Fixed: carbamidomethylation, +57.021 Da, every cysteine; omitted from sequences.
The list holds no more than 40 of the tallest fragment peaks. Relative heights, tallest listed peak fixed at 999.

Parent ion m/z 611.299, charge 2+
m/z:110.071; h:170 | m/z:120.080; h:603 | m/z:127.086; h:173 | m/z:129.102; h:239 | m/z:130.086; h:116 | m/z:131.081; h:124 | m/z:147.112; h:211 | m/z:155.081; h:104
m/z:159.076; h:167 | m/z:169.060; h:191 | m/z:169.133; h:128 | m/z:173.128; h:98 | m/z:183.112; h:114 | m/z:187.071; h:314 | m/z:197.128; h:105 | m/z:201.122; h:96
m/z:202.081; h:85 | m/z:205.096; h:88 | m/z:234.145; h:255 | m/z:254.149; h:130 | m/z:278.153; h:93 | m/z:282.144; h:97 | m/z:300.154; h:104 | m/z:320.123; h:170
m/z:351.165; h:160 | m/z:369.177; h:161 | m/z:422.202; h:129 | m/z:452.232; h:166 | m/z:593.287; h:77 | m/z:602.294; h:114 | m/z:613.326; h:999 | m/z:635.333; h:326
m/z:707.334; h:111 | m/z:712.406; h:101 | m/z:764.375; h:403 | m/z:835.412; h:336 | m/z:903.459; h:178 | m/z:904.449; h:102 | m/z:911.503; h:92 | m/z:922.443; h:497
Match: EGLSAESNSISK (firm, 99%)
Bonds covered: 7 of 11
Source protein: Protein polybromo-1 (PBRM1, Q86U86)
Protein positions: 1615-1626
Cleavage: one end was not made by the enzyme
Residues whose order the peaks leave open: E1-G2, S7-I10
What each peak is:
y1+: 147.112
y2+: 234.145
y6+: 635.333
y7+: 764.375
y8+: 835.412
y9+: 922.443
b2+: 187.071
b3+: 300.154
y1-H2O+: 129.102
y1-NH3+: 130.086
b2-H2O+: 169.060
b3-H2O+: 282.144
b4-H2O+: 369.177
a2+: 159.076
precursor-H2O++: 602.294
int(LS-CO): 173.128
int(LS-H2O): 183.112
int(LS): 201.122
int(SN): 202.081

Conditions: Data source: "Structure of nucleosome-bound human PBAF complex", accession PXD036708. Source species: Homo sapiens. Protease for the digest: trypsin. Measured on Q Exactive (HCD).